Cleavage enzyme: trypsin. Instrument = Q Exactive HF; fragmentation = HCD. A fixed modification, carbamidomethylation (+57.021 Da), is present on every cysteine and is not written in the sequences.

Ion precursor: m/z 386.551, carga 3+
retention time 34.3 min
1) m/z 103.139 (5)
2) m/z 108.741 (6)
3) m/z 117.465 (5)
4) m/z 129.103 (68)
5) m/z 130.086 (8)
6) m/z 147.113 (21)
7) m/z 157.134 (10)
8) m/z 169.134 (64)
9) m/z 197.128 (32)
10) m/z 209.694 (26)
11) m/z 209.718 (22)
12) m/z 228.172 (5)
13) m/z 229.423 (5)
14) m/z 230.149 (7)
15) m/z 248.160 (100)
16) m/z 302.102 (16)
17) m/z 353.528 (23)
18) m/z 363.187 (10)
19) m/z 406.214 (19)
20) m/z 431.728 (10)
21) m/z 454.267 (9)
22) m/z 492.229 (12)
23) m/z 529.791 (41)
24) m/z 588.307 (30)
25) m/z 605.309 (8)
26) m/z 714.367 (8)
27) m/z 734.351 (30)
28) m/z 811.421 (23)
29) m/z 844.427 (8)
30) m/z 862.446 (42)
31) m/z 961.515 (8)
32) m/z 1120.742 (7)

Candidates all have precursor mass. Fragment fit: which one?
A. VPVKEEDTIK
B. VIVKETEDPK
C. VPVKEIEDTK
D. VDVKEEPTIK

Answer: C
Matched fragment ions of the b and y series: 8 for A, 2 for B, 11 for C and 2 for D.

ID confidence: very strong
Ion assignments: 147.11 y1 +K, 248.16 y2 +T, 363.19 y3 +D, 492.23 y4 +E, 605.31 y5 +I, 734.35 y6 +E, 862.45 y7 +K, 431.73 y7^2+, 961.52 y8 +V, 529.79 y9^2+ +P, 353.53 y9^3+, 197.13 b2 +VP, 129.10 y1-H2O, 130.09 y1-NH3, 230.15 y2-H2O, 844.43 y7-H2O, 169.13 a2, 228.17 VK internal, 454.27 PVKE internal